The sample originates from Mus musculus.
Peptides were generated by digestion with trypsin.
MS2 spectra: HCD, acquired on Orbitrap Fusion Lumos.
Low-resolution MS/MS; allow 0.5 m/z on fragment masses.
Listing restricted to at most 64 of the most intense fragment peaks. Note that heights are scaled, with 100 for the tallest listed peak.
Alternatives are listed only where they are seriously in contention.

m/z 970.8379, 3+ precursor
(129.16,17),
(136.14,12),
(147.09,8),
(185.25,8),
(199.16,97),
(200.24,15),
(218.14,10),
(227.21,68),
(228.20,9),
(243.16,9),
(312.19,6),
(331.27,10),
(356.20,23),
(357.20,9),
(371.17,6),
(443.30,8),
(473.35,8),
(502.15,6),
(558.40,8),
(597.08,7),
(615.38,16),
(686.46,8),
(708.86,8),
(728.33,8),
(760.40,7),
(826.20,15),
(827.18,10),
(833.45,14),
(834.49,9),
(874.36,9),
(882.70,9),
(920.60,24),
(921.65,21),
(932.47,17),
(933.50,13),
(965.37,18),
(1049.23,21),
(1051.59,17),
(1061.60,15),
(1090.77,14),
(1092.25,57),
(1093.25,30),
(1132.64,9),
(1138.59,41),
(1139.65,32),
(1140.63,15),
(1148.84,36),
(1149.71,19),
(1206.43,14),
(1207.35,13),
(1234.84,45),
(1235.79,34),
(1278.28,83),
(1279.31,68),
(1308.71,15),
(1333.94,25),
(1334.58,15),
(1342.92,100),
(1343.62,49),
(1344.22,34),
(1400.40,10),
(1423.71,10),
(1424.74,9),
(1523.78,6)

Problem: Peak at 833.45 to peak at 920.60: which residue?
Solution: The gap is 87.15, which matches serine (S), residue mass 87.03.

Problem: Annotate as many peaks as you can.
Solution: y1 (147.09); y2 (218.14); y3 (331.27); y5 (558.40); y6 (686.46); y7 (833.45); y8 (920.60); y9 (1051.59); y10 (1138.59); y12 (1308.71); y13 (1423.71); y15++ (826.20); y16++ (882.70); y20++ (1092.25); y21++ (1148.84); y22++ (1206.43); y23++ (1234.84); y24++ (1278.28); y25++ (1342.92); b2 (227.21); b3 (356.20); b4 (443.30); b6 (615.38); b7 (728.33); y1-H2O (129.16); a2 (199.16); y7 isotope (834.49); y10 isotope (1139.65); y13 isotope (1424.74)

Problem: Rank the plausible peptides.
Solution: LLESGDLSMNSIKVDGISMSFQNLLAK 0.99

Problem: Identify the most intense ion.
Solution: The peak at m/z 1342.92 is assigned to y25++, which represents the last 25 residues (ESGDLSMNSIKVDGISMSFQNLLAK), charge 2+.